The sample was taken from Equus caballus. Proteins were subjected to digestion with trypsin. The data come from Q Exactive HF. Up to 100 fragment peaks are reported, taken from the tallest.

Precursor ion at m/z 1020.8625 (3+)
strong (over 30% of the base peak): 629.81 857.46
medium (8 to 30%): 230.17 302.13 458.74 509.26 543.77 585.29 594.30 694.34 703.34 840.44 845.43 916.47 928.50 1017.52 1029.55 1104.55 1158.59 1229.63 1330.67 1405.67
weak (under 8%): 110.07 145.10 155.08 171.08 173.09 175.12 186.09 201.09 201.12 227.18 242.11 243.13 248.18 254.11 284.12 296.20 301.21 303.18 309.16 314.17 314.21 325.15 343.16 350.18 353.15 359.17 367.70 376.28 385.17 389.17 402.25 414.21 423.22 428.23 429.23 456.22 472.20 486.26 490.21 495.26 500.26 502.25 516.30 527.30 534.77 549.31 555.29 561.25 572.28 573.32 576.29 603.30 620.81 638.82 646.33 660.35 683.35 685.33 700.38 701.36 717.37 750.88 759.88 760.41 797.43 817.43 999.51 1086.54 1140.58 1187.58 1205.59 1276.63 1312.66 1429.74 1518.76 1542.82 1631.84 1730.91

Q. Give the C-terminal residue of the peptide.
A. The residue is arginine (R).

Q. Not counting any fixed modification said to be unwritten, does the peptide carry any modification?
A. Yes. To be listed: a TMT 6/10/11-plex tag on the N-terminus.

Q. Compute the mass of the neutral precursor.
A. Evaluating 3 × (m/z − 1.00728) gives 3059.566 Da.

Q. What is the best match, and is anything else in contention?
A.
- (tmt)-ATNGSGQATSTAELLVTAETAPPNFVQR	firm, 99%

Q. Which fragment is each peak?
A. {"145.10": "int(AT-CO)", "155.08": "int(AT-H2O)", "173.09": "int(AT)", "175.12": "y1", "186.09": "int(GQ)", "201.09": "int(AE)", "201.12": "int(VT)", "227.18": "int(LL)", "230.17": "cleaved tag", "243.13": "int(EL)", "284.12": "int(TAE-H2O)", "296.20": "int(LVT-H2O)", "301.21": "b1", "302.13": "int(TAE)", "303.18": "y2", "309.16": "int(PPN)", "314.17": "int(AEL)", "314.21": "int(LVT)", "359.17": "int(PNF)", "389.17": "int(STAE)", "402.25": "y3", "429.23": "y7^2", "456.22": "int(PPNF)", "516.30": "b3", "549.31": "y4", "555.29": "int(PPNFV)", "573.32": "b4", "646.33": "y5-NH3", "660.35": "b5", "683.35": "int(PPNFVQ)", "717.37": "b6", "760.41": "y6", "817.43": "a7", "840.44": "y7-NH3", "845.43": "b7", "857.46": "y7", "916.47": "b8", "928.50": "y8", "999.51": "b9-H2O", "1017.52": "b9", "1029.55": "y9", "1086.54": "b10-H2O", "1104.55": "b10", "1140.58": "y10-H2O", "1158.59": "y10", "1187.58": "b11-H2O", "1205.59": "b11", "1229.63": "y11", "1276.63": "b12", "1312.66": "y12-H2O", "1330.67": "y12", "1405.67": "b13", "1429.74": "y13", "1518.76": "b14", "1542.82": "y14", "1631.84": "b15", "1730.91": "b16"}

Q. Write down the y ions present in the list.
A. y1, y2, y3, y4, y6, y7, y8, y9, y10, y11, y12, y13 and y14.

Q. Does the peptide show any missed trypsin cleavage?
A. Zero.

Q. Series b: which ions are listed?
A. b1, b3, b4, b5, b6, b7, b8, b9, b10, b11, b12, b13, b14, b15 and b16.